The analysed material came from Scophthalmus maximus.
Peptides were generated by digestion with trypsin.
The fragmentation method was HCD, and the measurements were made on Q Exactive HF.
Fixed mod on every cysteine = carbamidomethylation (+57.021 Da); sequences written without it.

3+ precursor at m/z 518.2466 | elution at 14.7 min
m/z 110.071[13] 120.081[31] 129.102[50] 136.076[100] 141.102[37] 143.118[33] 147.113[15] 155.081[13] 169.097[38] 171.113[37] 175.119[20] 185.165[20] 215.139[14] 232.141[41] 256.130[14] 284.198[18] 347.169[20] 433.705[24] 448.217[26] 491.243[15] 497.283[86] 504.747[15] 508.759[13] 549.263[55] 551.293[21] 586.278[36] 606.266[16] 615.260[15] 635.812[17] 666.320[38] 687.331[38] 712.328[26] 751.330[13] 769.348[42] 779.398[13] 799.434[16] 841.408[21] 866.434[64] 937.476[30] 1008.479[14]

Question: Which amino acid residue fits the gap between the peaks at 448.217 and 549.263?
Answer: gap=101.046; residue=threonine (T); residue mass=101.048

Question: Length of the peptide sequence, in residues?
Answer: 14 residues long.

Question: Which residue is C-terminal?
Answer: Residue: arginine (R).

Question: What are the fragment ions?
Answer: Imm-Y at 136.076, y(1)+ at 175.119, y(2)+ at 232.141, y(3)+ at 347.169, y(8)++ at 433.705, y(4)+ at 448.217, y(5)+ at 549.263, b(6)+ at 687.331, y(6)+ at 712.328, y(7)+ at 769.348, b(8)+ at 841.408

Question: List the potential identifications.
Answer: KMCPLGPGYTTDGR
Match probability: 99%